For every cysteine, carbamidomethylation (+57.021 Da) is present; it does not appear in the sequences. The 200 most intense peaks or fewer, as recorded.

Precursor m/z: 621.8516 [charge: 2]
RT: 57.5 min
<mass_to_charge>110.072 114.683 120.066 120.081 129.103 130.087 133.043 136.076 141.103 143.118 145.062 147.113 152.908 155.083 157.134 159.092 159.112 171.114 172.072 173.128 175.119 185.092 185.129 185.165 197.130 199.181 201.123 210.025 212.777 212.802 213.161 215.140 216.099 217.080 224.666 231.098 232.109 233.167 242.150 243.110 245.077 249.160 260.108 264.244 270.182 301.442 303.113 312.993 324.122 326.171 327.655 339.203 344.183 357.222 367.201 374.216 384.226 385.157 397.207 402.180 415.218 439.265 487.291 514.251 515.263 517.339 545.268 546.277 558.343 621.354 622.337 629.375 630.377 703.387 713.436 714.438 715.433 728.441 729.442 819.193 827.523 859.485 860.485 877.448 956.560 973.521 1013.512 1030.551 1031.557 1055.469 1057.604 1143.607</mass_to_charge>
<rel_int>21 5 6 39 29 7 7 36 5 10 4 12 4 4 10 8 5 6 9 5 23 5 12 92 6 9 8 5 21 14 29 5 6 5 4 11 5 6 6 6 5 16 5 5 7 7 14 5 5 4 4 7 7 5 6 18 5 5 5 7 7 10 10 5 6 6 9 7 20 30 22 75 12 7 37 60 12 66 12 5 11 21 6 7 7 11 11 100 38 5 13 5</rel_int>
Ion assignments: 175.119 y1 | 374.216 y4 | 558.343 y6 | 629.375 y7 | 728.441 y8 | 859.485 y9 | 973.521 y10 | 1030.551 y11 | 213.161 b2 | 270.182 b3 | 384.226 b4 | 515.263 b5 | 1013.512 y11-NH3 | 367.201 b4-NH3 | 185.165 a2 | 143.118 internal-IG-CO | 157.134 internal-AL-CO | 171.114 internal-IG | 172.072 internal-GN | 185.129 internal-AL | 242.150 internal-VAA | 303.113 internal-GNM | 402.180 internal-GNMV | 630.377 y7 M+1 | 729.442 y8 M+1 | 860.485 y9 M+1 | 1031.557 y11 M+1
Peptide: VIGNMVAALGAAR, 99%
Modifications: none
Monoisotopic mass: 1241.6914 Da
Share of listed intensity explained: 48%
Source protein: Apolipoprotein B-100 (apobb.2, A0A8M1RMK1)
Measured neutral mass: 1241.689 Da
Stretches of unproven order: V1-I2, A8-L9, G10-A12

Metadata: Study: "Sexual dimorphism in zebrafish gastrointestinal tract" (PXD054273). The sample was obtained from Danio rerio. Recorded for this sample: material: gastrointestinal tract. The proteins underwent trypsin digestion. Fragment spectra were generated by HCD and measured on Q Exactive HF.